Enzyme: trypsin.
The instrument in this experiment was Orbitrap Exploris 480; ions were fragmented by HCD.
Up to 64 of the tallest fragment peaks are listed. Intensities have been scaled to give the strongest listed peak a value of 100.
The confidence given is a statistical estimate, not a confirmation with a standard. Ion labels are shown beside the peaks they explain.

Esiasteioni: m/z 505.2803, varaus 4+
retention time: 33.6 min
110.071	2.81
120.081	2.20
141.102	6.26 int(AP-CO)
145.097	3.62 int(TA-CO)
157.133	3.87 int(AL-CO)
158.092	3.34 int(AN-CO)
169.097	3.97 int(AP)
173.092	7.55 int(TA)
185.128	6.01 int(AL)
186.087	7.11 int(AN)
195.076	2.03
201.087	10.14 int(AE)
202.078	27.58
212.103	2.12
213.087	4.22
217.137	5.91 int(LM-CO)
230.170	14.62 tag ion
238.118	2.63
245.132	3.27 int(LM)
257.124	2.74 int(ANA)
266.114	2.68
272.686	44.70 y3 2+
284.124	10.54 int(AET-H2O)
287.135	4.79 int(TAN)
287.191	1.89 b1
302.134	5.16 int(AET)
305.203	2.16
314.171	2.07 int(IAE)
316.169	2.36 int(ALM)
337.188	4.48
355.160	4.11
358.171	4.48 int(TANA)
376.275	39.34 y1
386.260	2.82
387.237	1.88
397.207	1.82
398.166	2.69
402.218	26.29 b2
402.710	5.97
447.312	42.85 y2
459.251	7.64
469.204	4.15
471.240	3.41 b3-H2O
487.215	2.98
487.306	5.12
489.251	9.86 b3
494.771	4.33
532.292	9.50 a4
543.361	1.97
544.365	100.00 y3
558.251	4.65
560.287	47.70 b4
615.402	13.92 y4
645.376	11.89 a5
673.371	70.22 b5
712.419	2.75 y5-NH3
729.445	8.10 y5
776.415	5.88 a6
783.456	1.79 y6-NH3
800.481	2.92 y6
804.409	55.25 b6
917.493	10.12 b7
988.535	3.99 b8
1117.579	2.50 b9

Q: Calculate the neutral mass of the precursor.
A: 2017.092 Da [(m/z − 1.00728) × 4].

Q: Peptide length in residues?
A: Number of residues: 16.

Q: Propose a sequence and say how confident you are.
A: [TMT6plex]-GN[Deamidated]SALMIAETANAPAK[TMT6plex]
Match probability: 0.99

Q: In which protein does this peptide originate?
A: Large ribosomal subunit protein uL10 (rplJ, A0A411DI83, Chryseobacterium indologenes), residues 79 to 94.